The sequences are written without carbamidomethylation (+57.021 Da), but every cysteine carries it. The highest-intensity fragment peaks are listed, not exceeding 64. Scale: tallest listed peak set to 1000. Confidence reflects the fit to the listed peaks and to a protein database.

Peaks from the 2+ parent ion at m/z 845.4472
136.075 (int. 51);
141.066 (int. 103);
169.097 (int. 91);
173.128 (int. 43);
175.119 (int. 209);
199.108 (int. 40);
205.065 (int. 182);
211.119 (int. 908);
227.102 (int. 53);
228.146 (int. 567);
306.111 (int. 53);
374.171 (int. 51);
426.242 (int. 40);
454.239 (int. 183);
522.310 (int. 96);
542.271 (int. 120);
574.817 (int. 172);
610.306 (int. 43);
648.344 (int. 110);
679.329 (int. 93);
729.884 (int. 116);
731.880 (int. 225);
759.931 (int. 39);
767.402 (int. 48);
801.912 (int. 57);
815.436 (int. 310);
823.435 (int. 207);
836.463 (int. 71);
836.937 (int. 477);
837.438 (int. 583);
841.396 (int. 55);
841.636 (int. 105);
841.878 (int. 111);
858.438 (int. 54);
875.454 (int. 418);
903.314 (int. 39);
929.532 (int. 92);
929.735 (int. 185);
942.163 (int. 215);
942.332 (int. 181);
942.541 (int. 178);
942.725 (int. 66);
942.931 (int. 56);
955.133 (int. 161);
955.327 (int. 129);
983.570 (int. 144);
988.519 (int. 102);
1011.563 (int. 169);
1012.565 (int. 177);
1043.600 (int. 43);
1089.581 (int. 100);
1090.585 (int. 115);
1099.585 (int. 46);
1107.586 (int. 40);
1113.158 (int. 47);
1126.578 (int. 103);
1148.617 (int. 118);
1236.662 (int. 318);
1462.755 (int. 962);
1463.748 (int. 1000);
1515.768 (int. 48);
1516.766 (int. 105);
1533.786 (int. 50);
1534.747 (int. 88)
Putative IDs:
* ARPEFTLPVHFYGR | 99%
Mods: none
Elemental formula: C80H116N22O19
Monoisotopic mass: 1688.8787 Da
Matched intensity: 72%
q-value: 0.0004
Protein match: Glycogen phosphorylase, muscle form (PYGM, P00489)
Location: 193-206
Protein's organism: Oryctolagus cuniculus
Peak identities:
136.075 (int. 51) (imm. Y);
141.066 (int. 103) (unassigned);
169.097 (int. 91) (unassigned);
173.128 (int. 43) (unassigned);
175.119 (int. 209) (y1);
199.108 (int. 40) (int(PE-28));
205.065 (int. 182) (unassigned);
211.119 (int. 908) (b2-17);
227.102 (int. 53) (int(PE));
228.146 (int. 567) (b2);
306.111 (int. 53) (unassigned);
374.171 (int. 51) (int(PEF));
426.242 (int. 40) (unassigned);
454.239 (int. 183) (b4);
522.310 (int. 96) (unassigned);
542.271 (int. 120) (y4);
574.817 (int. 172) (b10^2);
610.306 (int. 43) (y10-17^2);
648.344 (int. 110) (b11^2);
679.329 (int. 93) (y5);
729.884 (int. 116) (b12^2);
731.880 (int. 225) (y12^2);
759.931 (int. 39) (unassigned);
767.402 (int. 48) (unassigned);
801.912 (int. 57) (unassigned);
815.436 (int. 310) (b7);
823.435 (int. 207) (unassigned);
836.463 (int. 71) (unassigned);
836.937 (int. 477) (parent-17^2);
837.438 (int. 583) (parent-17^2 isotope);
841.396 (int. 55) (unassigned);
841.636 (int. 105) (unassigned);
841.878 (int. 111) (unassigned);
858.438 (int. 54) (y7-17);
875.454 (int. 418) (y7);
903.314 (int. 39) (unassigned);
929.532 (int. 92) (unassigned);
929.735 (int. 185) (unassigned);
942.163 (int. 215) (unassigned);
942.332 (int. 181) (unassigned);
942.541 (int. 178) (unassigned);
942.725 (int. 66) (unassigned);
942.931 (int. 56) (unassigned);
955.133 (int. 161) (unassigned);
955.327 (int. 129) (unassigned);
983.570 (int. 144) (a9);
988.519 (int. 102) (y8);
1011.563 (int. 169) (b9);
1012.565 (int. 177) (b9 isotope);
1043.600 (int. 43) (unassigned);
1089.581 (int. 100) (y9);
1090.585 (int. 115) (y9 isotope);
1099.585 (int. 46) (unassigned);
1107.586 (int. 40) (unassigned);
1113.158 (int. 47) (unassigned);
1126.578 (int. 103) (unassigned);
1148.617 (int. 118) (b10);
1236.662 (int. 318) (y10);
1462.755 (int. 962) (y12);
1463.748 (int. 1000) (y12 isotope);
1515.768 (int. 48) (b13);
1516.766 (int. 105) (unassigned);
1533.786 (int. 50) (unassigned);
1534.747 (int. 88) (unassigned)

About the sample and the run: This sample is of Homo sapiens origin. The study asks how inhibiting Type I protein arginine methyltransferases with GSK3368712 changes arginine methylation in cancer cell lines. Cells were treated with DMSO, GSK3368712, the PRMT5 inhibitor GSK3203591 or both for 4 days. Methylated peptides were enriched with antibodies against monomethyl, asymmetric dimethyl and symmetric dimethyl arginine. Urea lysis, reduction, alkylation, trypsin digestion, C18 desalting; immunoaffinity enrichment (MethylScan) with mono-methyl, asymmetric and symmetric dimethyl arginine motif antibodies; STAGE tip cleanup, secondary trypsin digest; label-free LC-MS/MS on Orbitrap Fusion Lumos. Protein cleavage by trypsin. Precursors were fragmented using HCD.